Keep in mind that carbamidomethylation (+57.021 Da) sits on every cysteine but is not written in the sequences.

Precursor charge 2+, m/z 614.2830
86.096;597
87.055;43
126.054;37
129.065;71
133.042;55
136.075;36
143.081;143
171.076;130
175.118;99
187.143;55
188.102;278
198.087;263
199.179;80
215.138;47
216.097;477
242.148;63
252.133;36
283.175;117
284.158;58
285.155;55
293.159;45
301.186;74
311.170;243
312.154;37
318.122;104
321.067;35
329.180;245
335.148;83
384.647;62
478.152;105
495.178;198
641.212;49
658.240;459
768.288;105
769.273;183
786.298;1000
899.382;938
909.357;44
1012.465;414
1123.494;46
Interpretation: NTLIQYCCR
How sure: 0.99
PTMs: only the fixed ones | Chemical formula: C50H82N16O16S2 | Calculated mass: 1226.5536 Da | Precursor mass error: -1.8 ppm | Intensity explained: 86% | Bond coverage: 7 of 8 | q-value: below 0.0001 | Residues the ladder does not order: N1-T2
Explained peaks:
  175.118 y1
  335.148 y2
  495.178 y3
  658.240 y4
  786.298 y5
  899.382 y6
  1012.465 y7
  216.097 b2
  329.180 b3
  318.122 y2-NH3
  478.152 y3-NH3
  641.212 y4-NH3
  769.273 y5-NH3
  198.087 b2-H2O
  311.170 b3-H2O
  312.154 b3-NH3
  87.055 a1
  188.102 a2
  301.186 a3
  187.143 internal TL-CO
  215.138 internal TL
  242.148 internal IQ
  321.067 internal CC
  86.096 immonium L/I
  133.042 immonium C(cam)
  136.075 immonium Y

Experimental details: The analysed material came from Mytilus edulis. Sample conditions: material: digestive gland mitochondria; extract: phosphoprotein enrichment; treatment: normoxic control. Proteolytic enzyme: trypsin. Mass spectrometer: Q Exactive.